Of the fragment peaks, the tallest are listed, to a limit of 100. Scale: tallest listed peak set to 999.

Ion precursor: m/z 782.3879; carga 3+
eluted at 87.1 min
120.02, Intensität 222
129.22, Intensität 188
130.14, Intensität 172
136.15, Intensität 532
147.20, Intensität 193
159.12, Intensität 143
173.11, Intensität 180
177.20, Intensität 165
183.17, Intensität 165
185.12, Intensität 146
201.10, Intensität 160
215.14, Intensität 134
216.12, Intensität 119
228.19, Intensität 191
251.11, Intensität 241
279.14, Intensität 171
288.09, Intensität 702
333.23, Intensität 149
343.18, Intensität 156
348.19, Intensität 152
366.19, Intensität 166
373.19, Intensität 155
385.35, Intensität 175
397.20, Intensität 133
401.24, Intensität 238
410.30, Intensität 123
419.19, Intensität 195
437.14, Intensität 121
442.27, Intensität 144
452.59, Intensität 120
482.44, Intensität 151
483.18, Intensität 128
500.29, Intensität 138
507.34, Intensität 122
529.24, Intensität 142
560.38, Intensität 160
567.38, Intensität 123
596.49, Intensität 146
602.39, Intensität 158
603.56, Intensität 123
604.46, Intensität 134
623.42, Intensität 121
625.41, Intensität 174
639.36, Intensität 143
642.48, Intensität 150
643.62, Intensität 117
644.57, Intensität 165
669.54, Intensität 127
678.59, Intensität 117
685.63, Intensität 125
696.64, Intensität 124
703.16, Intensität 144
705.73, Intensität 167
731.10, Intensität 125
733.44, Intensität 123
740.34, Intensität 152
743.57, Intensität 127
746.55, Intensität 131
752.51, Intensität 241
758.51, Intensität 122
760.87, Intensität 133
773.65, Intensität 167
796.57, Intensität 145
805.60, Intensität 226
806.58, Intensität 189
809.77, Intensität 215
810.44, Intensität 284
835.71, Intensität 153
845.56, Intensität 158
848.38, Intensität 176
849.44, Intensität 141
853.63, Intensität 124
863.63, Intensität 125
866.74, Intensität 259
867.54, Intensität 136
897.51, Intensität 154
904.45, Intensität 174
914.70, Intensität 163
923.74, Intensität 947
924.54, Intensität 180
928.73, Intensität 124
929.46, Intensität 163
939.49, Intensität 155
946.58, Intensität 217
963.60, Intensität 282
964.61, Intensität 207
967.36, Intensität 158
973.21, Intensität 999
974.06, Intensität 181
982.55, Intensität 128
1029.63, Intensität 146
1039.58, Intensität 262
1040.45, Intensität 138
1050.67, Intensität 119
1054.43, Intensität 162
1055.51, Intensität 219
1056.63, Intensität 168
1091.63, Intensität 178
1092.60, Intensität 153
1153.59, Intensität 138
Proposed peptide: DGDIVNIDVTVIKDGFHGDTSK
Confidence in the match: secure, 99%
Not ruled out: none found
Mods: none | Calculated monoisotopic mass: 2344.1547 Da | Matched intensity: 26% | Measured neutral mass: 2344.142 Da
Peak annotations:
| m/z | ion |
|---|---|
| 147.20 | y1 |
| 173.11 | b2 |
| 288.09 | b3 |
| 401.24 | b4 |
| 500.29 | b5 |
| 507.34 | y5 |
| 703.16 | y13++ |
| 752.51 | y14++ |
| 848.38 | y8 |
| 866.74 | y16++ |
| 923.74 | y17++ |
| 973.21 | y18++ |
| 1029.63 | y19++ |
| 1091.63 | y10 |
| 1092.60 | y10 M+1 |

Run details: The protease used was trypsin. Acquisition details: instrument Orbitrap Fusion, fragmentation HCD. The fragment scans are low resolution (about ±0.5 m/z).